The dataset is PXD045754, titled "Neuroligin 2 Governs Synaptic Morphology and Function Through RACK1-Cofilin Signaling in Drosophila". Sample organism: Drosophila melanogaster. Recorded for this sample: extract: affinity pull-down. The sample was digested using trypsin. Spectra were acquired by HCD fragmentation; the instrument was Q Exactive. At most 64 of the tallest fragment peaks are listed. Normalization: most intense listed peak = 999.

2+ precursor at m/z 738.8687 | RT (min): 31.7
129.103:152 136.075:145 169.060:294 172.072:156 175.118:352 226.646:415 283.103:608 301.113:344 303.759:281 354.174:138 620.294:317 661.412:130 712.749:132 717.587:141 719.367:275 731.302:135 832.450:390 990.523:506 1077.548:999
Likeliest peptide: EGNVSSALVTTNER, probability 0.99
Matched intensity: 72%; Cleavages seen: 7 of 13; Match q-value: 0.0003; Residues the ladder does not order: E1-N3, S6-A7, T10-E13
Fragment assignments: y10+ (1077.548) | b3-H2O+ (283.103) | y9+ (990.523) | y7+ (832.450) | y1+ (175.118) | b3+ (301.113) | y5+ (620.294) | b2-H2O+ (169.060) | y6+ (719.367) | internal-GN (172.072)